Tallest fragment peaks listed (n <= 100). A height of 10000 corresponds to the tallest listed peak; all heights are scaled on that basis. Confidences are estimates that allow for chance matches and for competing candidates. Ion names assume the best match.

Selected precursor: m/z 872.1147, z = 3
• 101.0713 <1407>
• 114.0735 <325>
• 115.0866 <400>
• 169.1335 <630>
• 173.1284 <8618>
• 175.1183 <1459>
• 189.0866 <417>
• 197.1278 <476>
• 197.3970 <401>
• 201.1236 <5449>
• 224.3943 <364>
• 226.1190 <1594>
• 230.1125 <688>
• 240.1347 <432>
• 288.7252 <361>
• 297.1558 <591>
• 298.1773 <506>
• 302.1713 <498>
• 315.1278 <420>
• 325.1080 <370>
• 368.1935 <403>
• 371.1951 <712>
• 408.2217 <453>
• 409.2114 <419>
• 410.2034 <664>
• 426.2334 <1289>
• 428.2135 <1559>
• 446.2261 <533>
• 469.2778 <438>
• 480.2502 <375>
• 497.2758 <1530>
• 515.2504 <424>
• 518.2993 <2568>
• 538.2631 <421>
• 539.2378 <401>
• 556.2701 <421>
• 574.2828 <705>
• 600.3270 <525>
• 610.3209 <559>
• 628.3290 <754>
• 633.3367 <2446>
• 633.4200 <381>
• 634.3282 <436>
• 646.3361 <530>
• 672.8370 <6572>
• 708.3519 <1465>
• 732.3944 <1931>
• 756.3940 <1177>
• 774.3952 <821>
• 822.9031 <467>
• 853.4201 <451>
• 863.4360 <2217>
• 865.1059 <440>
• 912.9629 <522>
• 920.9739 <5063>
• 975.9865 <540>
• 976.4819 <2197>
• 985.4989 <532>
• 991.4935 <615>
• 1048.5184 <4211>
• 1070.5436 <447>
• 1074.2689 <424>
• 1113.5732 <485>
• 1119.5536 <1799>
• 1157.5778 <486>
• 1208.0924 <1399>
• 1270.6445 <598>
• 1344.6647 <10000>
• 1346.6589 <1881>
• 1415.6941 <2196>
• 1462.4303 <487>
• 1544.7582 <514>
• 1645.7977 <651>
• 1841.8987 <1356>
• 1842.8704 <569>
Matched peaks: y9 (1048.52); y10 +A (1119.55); y12 +PQ (1344.66); y12^2+ (672.84); y13^2+ +A (708.35); y15^2+ +TQ (822.90); y17^2+ +PV (920.97); y21^2+ (1113.57); b2 +TV (201.12); b3 +T (302.17); b5 +SG (446.23); b7 +SI (646.34); b8 +Q (774.40); b13 (1270.64); y16-H2O^2+ (863.44); y18-H2O^2+ (975.99); y18-NH3^2+ (976.48); b4-H2O (371.20); b5-H2O (428.21); b6-H2O (515.25); b7-H2O (628.33); b8-H2O (756.39); b9-H2O (853.42); a2 (173.13); int. QAP (297.16); int. APQA (368.19); int. SIQP (426.23); Q immonium (101.07)
Candidate: TVTSGSIQPVTQAPQAGQ(+0.98)MVDTKRL, probability 0.45; or TVTSGSIQPVTQAPQ(+0.98)AGQMVDTKRL, probability 0.40
The site of the modification is ambiguous.
From protein: Rab11 family-interacting protein 5 (RAB11FIP5, Q9BXF6) | Location: 561-585

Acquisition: Biological source: Homo sapiens. Recorded for this sample: extract: diGly (K-epsilon-GG) ubiquitin remnant enrichment; method: triplex SILAC (light/medium/heavy), basic reversed-phase fractionation, Q Exactive; silac mix: light DMSO, medium lenalidomide 1 uM, heavy lenalidomide 10 uM; fraction: 6. Fragmentation mode: HCD.